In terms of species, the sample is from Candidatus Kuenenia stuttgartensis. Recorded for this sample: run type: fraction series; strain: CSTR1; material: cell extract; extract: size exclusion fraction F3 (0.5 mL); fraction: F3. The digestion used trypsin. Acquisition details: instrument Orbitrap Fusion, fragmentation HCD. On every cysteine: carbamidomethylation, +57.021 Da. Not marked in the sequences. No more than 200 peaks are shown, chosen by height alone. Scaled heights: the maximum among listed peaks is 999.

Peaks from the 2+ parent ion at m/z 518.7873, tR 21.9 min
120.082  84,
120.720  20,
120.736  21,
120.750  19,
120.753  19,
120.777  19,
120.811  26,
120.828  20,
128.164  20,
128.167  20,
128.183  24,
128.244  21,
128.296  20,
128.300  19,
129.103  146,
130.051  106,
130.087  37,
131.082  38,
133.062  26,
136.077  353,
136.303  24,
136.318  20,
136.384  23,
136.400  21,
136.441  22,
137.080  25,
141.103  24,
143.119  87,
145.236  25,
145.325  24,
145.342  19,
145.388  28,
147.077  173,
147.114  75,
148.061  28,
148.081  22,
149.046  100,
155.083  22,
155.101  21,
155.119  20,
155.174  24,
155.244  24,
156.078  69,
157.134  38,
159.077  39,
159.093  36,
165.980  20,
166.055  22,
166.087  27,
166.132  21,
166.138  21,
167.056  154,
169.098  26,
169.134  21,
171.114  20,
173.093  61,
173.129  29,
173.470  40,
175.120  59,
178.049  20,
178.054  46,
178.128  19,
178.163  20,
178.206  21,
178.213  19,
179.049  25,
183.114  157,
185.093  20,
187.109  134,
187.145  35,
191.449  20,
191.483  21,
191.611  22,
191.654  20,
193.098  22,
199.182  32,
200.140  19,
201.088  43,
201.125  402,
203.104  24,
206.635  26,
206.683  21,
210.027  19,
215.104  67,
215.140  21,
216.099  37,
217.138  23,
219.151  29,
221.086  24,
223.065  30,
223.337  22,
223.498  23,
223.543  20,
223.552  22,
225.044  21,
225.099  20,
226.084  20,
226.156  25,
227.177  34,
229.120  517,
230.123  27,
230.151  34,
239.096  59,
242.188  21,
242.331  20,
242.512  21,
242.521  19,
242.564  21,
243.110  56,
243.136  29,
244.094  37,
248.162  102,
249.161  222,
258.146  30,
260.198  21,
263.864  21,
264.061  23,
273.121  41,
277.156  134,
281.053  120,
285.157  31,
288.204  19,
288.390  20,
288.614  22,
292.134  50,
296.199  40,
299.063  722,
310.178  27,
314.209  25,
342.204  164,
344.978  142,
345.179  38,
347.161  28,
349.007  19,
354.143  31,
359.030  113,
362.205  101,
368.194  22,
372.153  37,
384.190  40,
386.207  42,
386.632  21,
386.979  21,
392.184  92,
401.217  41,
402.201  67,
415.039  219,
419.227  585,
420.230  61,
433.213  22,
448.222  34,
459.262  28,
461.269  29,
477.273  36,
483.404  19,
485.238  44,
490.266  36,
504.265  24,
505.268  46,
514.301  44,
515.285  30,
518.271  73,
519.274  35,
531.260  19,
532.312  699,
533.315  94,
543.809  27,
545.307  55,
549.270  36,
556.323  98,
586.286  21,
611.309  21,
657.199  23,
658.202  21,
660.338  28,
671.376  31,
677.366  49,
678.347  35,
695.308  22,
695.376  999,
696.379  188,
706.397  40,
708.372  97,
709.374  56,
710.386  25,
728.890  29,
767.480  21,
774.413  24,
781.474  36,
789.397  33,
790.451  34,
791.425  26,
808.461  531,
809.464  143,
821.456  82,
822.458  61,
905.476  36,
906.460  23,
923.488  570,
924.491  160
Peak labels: y1 = 147.114 | y2 = 248.162 | y3 = 362.205 | y4 = 419.227 | y5 = 532.312 | y6 = 695.376 | y7 = 808.461 | y8 = 923.488 | b2 = 229.120 | b3 = 342.204 | b4 = 505.268 | y1-H2O = 129.103 | y1-NH3 = 130.087 | y2-H2O = 230.151 | y3-NH3 = 345.179 | y4-H2O = 401.217 | y4-NH3 = 402.201 | y5-H2O = 514.301 | y5-NH3 = 515.285 | y5-NH3++ = 258.146 | y6-H2O = 677.366 | y6-NH3 = 678.347 | y7-H2O = 790.451 | y8-H2O = 905.476 | y8-NH3 = 906.460 | a2 = 201.125 | a3 = 314.209 | a4 = 477.273 | int. IG-CO = 143.119 | int. IG = 171.114 | int. NT = 216.099 | int. IY-CO = 249.161 | int. GNT = 273.121 | int. IY = 277.156 | int. IGN = 285.157 | int. IGNT = 386.207 | int. DIY = 392.184 | int. YIGN = 448.222 | Imm-Y = 136.077 | b2 iso1 = 230.123 | y4 iso1 = 420.230 | y5 iso1 = 533.315 | y6 iso1 = 696.379 | y7 iso1 = 809.464 | y8 iso1 = 924.491
Best match: IDIYIGNTK
Confidence: 99%
Modifications: none | Chemical formula: C47H77N11O15 | Monoisotopic mass: 1035.5601 Da | Intensity explained: 53% | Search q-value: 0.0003 | Precursor neutral mass: 1035.560 Da | Residues the ladder does not order: none